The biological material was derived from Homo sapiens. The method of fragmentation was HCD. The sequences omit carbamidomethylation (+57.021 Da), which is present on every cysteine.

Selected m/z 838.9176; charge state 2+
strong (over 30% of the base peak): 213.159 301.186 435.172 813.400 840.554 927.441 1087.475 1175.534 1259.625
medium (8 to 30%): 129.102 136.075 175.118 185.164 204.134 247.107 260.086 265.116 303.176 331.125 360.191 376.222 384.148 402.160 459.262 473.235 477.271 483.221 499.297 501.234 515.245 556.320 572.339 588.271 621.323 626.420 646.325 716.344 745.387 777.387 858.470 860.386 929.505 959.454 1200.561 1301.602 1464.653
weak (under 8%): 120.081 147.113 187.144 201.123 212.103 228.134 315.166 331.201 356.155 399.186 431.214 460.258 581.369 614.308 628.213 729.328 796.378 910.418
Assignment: VLYTICNPCGPVQR
Match confidence: secure, 99%
PTMs: only the fixed ones | Chemical formula: C72H117N21O21S2 | Calculated monoisotopic mass: 1675.8174 Da | Source protein: Heterogeneous nuclear ribonucleoprotein L (HNRNPL, P14866) | Location: 210-223 | Organism: Homo sapiens
Interpreted peaks:
175.118  y1
303.176  y2
499.297  y4
556.320  y5
716.344  y6
813.400  y7
927.441  y8
1087.475  y9
1200.561  y10
1301.602  y11
1464.653  y12
213.159  b2
376.222  b3
477.271  b4
796.378  y7-NH3
910.418  y8-NH3
459.262  b4-H2O
572.339  b5-H2O
185.164  a2
212.103  int. NP
228.134  int. VQ
247.107  int. YT-H2O
265.116  int. YT
136.075  immonium Y